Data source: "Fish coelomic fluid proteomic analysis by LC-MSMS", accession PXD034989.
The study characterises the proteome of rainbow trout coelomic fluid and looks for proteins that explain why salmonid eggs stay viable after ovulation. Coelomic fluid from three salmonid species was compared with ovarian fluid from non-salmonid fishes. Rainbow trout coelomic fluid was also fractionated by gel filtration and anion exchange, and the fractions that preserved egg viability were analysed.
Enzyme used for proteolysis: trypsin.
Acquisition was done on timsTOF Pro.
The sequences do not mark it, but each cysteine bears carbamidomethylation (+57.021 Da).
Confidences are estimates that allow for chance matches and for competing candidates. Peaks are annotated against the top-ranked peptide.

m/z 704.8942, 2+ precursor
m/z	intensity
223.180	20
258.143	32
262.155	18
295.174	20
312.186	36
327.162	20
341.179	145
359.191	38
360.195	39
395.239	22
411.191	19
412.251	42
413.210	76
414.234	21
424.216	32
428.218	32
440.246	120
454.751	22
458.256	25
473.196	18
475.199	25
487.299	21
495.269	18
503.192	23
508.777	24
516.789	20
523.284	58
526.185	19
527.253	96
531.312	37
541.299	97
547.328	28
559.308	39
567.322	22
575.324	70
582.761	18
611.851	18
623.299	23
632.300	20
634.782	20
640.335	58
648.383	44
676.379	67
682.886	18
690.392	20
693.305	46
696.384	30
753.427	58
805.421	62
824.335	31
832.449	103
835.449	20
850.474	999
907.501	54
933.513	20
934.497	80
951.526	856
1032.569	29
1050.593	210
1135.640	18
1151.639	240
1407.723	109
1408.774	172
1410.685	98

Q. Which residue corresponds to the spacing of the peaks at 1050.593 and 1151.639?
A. A gap of 101.046 fits threonine (T), residue mass 101.048.

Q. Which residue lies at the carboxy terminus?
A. Lysine, K.

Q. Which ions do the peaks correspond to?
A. y7 at 850.474, y8 at 951.526, y10 at 1151.639, y9 at 1050.593, prec at 1408.774, b4-H2O at 341.179, b5-H2O at 440.246, b6-H2O at 541.299, y4 at 527.253, y8-NH3 at 934.497, y3 at 413.210, internal PLLNH at 575.324, y5 at 640.335, y6 at 753.427, b6 at 559.308, b4 at 359.191, a6 at 531.312, b3 at 258.143, prec-NH3++ at 696.384, y9-H2O at 1032.569, b5 at 458.256, b11++ at 567.322, y8-H2O at 933.513, y9-H2O++ at 516.789

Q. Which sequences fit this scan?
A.
1. SGITVTPLLNHEK | confident, 99%